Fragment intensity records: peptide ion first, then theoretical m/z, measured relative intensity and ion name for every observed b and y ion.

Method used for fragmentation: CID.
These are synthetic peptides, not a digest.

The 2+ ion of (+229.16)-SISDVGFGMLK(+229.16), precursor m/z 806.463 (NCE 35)
317.202	11	b1
376.276	55	y1
430.286	14	b2
489.360	23	y2
517.318	14	b3
620.400	9	y3
632.345	100	b4
648.365	5	y10++
677.422	34	y4
731.414	39	b5
788.435	50	b6
824.490	11	y5
881.512	41	y6
935.504	18	b7
980.580	73	y7
992.525	9	b8
1095.607	14	y8
1123.566	18	b9
1182.639	20	y9
1236.650	34	b10
1295.723	7	y10

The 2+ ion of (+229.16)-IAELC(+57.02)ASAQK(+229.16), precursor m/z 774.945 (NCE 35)
343.254	44	b1
376.276	40	y1
414.291	33	b2
447.239	4	y6++
503.781	1	y7++
504.334	26	y2
543.334	100	b3
575.371	31	y3
656.418	52	b4
662.403	57	y4
733.441	54	y5
816.449	44	b5
887.486	33	b6
893.471	89	y6
974.518	28	b7
1006.555	81	y7
1045.555	17	b8
1135.598	43	y8
1173.614	33	b9
1206.635	86	y9

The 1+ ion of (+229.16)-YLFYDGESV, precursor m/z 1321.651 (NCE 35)
393.234	5	b1
506.318	13	b2
653.386	20	b3
816.341	16	y7
931.476	100	b5
988.498	9	b6
1117.540	51	b7
1204.572	23	b8

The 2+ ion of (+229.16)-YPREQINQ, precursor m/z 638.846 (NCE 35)
261.119	4	y2
374.203	3	y3
388.219	8	b4++
393.234	29	b1
394.206	7	y6++
452.248	7	b5++
490.286	3	b2
502.262	4	y4
508.790	10	b6++
565.811	86	b7++
631.305	100	y5
646.387	1	b3
775.430	5	b4
787.406	1	y6
884.458	48	y7
903.489	3	b5
1016.573	5	b6
1130.616	6	b7

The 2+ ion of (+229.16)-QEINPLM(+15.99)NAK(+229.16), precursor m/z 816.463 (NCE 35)
358.229	20	b1
376.276	20	y1
487.271	60	b2
600.355	60	b3
714.398	100	b4
918.528	60	y6
1032.571	40	y7
1145.655	20	y8

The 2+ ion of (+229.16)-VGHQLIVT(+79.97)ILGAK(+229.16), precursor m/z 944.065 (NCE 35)
329.239	12	b1
376.276	20	y1
386.260	5	b2
447.313	5	y2
456.262	3	y6++
488.811	5	b7++
504.334	10	y3
505.796	3	y7++
523.319	6	b3
562.338	2	y8++
579.318	3	b8++
617.418	10	y4
618.880	4	y9++
651.378	7	b4
692.402	3	b10++
720.912	3	b11++
730.502	20	y5
751.439	5	y11++
756.431	100	b12++
764.462	12	b5
779.950	2	y12++
877.546	23	b6
911.516	38	y6
976.614	10	b7
1010.585	3	y7
1123.669	4	y8
1157.628	1	b8
1236.753	2	y9
1270.712	1	b9
1364.812	3	y10
1383.796	4	b10
1511.855	6	b12
1558.892	2	y12

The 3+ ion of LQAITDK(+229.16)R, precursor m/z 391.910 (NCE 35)
175.119	1	y1
242.150	12	b2
266.692	28	y2++
313.187	3	b3
374.729	3	y4++
431.271	10	y5++
466.790	100	y6++
530.819	10	y7++
532.377	1	y2
642.346	4	b6

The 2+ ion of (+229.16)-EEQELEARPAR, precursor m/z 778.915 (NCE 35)
343.209	20	y3
359.213	12	b1
406.741	2	y7++
488.255	29	b2
499.310	4	y4
535.291	6	y9++
570.347	69	y5
599.812	33	y10++
607.814	27	b8++
616.314	14	b3
656.341	10	b9++
691.859	25	b10++
699.390	8	y6
745.357	47	b4
812.474	25	y7
858.441	16	b5
941.516	6	y8
987.483	100	b6
1058.520	10	b7
1069.575	16	y9
1198.617	12	y10
1214.621	27	b8
1382.711	16	b10

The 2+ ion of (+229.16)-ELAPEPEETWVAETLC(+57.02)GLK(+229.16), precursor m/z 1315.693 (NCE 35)
376.276	7	y1
472.297	52	b2
489.360	5	y2
543.334	100	b3
546.381	20	y3
640.387	7	b4
706.412	32	y4
769.429	78	b5
818.434	1	y12++
819.496	19	y5
866.482	2	b6
920.544	46	y6
931.482	8	y14++
995.525	22	b7
996.003	8	y15++
1044.530	10	y16++
1049.586	43	y7
1080.048	9	y17++
1120.623	95	y8
1124.567	29	b8
1219.692	45	y9
1225.615	17	b9
1405.771	32	y10
1411.694	19	b10
1506.819	29	y11
1510.763	38	b11
1581.800	15	b12
1635.861	22	y12
1710.842	18	b13
1764.904	4	y13
1811.890	7	b14
1861.957	87	y14
1924.974	6	b15
1990.999	5	y15

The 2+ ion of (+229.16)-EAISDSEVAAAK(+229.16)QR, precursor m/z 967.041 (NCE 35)
303.178	1	y2
359.213	20	b1
430.250	18	b2
486.811	2	y7++
543.334	22	b3
594.849	20	y9++
630.366	5	b4
660.435	6	y3
695.878	4	y11++
731.473	10	y4
745.393	100	b5
752.420	2	y12++
787.939	16	y13++
802.510	12	y5
815.956	4	b12++
832.425	10	b6
873.547	15	y6
879.986	17	b13++
972.615	10	y7
1060.536	13	b8
1101.658	5	y8
1131.573	12	b9
1188.690	75	y9
1202.610	10	b10
1273.647	4	b11
1303.717	14	y10
1390.749	34	y11
1503.833	12	y12
1574.870	18	y13
1630.905	3	b12
1758.964	11	b13

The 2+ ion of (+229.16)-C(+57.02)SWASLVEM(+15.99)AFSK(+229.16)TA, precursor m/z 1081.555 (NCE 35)
390.201	12	b1
477.233	7	b2
500.770	4	y7++
548.361	11	y3
565.292	3	y8++
614.826	6	y9++
635.393	27	y4
663.312	27	b3
671.368	3	y10++
714.884	5	y11++
734.349	43	b4
750.402	16	y12++
782.461	25	y5
821.381	93	b5
843.442	13	y13++
853.498	18	y6
886.958	22	y14++
934.465	46	b6
986.507	35	b13++
1000.534	51	y7
1033.534	65	b7
1037.031	100	b14++
1129.576	23	y8
1162.576	37	b8
1228.645	23	y9
1309.612	5	b9
1341.729	13	y10
1428.761	16	y11
1499.798	15	y12
1527.717	7	b11
1614.749	4	b12
1685.877	1	y13
1772.909	4	y14

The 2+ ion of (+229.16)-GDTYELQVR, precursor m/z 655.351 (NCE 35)
258.169	2	y4++
274.187	5	y2
287.192	3	b1
402.219	71	b2
404.222	2	y6++
503.266	15	b3
515.330	63	y4
644.373	7	y5
666.330	18	b4
795.372	99	b5
807.436	12	y6
908.456	100	b6
1023.511	4	y8
1036.515	32	b7
1135.583	13	b8